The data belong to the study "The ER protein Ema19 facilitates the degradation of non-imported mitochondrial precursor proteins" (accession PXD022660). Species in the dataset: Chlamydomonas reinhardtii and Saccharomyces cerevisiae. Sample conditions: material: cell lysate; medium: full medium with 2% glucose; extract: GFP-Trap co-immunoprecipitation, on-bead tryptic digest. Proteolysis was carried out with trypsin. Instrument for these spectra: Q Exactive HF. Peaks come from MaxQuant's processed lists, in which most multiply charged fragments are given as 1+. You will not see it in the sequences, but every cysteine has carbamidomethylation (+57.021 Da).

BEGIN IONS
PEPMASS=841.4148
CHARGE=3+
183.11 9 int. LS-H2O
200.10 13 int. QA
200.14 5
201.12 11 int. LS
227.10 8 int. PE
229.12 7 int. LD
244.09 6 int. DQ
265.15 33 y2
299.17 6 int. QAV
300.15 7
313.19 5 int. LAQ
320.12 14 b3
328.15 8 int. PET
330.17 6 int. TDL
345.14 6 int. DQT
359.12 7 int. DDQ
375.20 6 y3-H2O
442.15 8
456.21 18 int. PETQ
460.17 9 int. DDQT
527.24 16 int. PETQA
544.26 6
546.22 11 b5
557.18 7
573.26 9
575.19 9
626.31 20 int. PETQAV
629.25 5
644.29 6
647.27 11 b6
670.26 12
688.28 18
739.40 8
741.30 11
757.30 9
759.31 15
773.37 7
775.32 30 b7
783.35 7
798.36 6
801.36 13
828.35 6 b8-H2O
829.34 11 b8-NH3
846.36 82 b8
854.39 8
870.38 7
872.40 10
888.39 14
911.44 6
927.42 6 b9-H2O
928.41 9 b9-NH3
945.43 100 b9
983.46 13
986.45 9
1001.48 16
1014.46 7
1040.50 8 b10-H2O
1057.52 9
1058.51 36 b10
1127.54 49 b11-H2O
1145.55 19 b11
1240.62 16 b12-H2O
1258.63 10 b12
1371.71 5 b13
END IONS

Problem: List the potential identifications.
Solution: FGDPETQAVLSLLDDQTDLAQVF 0.99

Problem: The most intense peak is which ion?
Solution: For m/z 945.43, the assignment is b9: the first 9 residues (FGDPETQAV), charge 1+.